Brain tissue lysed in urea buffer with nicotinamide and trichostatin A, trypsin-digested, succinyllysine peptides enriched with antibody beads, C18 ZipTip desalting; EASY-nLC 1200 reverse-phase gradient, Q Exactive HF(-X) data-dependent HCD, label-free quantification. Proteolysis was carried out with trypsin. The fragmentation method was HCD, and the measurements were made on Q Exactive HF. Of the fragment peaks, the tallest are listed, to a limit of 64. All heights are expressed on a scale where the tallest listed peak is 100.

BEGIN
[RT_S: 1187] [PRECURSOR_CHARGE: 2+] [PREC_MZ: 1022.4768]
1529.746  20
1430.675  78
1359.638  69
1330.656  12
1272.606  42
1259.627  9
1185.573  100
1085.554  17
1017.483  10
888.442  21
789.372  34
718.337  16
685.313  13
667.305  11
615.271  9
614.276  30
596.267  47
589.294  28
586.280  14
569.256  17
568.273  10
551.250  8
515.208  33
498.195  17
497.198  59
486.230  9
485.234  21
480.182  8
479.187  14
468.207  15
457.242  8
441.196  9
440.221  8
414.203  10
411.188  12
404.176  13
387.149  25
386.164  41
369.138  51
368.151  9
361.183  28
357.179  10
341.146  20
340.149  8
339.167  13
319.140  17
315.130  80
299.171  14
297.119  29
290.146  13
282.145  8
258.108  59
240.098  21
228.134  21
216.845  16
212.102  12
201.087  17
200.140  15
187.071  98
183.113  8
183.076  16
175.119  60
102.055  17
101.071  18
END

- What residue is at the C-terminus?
  Arginine, R.

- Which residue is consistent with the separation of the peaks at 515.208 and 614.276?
  Peak-to-peak difference 99.068; matches valine (V), residue mass 99.068.

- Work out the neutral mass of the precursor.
  Result 2042.939 Da; calc: (m/z − 1.00728) × 2.

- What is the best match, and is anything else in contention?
  EAGEQVASSPAEVAEK[Succinyl]ADR
Est. probability: 99%

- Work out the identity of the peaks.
  101.071 (immonium Q); 102.055 (a1); 175.119 (y1); 183.076 (b2-H2O); 187.071 (int. GE); 200.140 (int. QV-CO); 201.087 (b2); 228.134 (int. QV); 240.098 (b3-H2O); 258.108 (b3); 290.146 (y2); 297.119 (int. GEQ-H2O); 299.171 (int. QVA); 315.130 (int. GEQ); 339.167 (int. EQV-H2O); 357.179 (int. EQV); 361.183 (y3); 369.138 (b4-H2O); 386.164 (int. AGEQ); 387.149 (b4); 497.198 (b5-H2O); 515.208 (b5); 586.280 (a6); 589.294 (y4); 596.267 (b6-H2O); 614.276 (b6); 667.305 (b7-H2O); 685.313 (b7); 718.337 (y5); 789.372 (y6); 888.442 (y7); 1017.483 (y8); 1185.573 (y10); 1272.606 (y11); 1359.638 (y12); 1430.675 (y13); 1529.746 (y14)

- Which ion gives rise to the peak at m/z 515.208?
  m/z 515.208 is due to b5, that is, the first 5 residues (EAGEQ), charge 1+.

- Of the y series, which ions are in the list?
  y1, y2, y3, y4, y5, y6, y7, y8, y10, y11, y12, y13 and y14.

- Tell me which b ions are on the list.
  b2, b3, b4, b5, b6 and b7.

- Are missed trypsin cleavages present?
  Missed sites: 0.